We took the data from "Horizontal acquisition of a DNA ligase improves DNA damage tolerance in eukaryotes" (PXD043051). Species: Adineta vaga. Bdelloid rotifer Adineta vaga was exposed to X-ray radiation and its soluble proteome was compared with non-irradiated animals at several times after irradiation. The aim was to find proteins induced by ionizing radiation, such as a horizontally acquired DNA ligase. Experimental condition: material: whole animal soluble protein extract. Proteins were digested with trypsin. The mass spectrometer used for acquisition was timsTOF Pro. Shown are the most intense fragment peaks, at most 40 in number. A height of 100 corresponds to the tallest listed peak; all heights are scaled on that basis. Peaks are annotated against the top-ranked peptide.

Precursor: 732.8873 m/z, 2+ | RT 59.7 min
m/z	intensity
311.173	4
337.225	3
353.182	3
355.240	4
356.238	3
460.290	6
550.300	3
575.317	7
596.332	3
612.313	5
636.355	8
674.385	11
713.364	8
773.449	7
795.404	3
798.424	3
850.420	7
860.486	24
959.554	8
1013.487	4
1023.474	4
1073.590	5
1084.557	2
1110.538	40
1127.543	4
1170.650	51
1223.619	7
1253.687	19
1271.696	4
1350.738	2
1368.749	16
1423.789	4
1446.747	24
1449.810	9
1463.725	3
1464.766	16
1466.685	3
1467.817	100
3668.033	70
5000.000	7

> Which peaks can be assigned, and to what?
337.225 is b3-H2O | 550.300 is y4 | 612.313 is y9 2+ | 713.364 is y5 | 850.420 is y6 | 1013.487 is y7 | 1110.538 is y8 | 1223.619 is y9 | 1464.766 is precursor

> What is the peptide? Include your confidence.
1. QLLPYHYFIDR - 99%

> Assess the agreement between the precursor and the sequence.
The calculated m/z comes out at 732.8853, for an error of +2.7 ppm.

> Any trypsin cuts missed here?
No, none.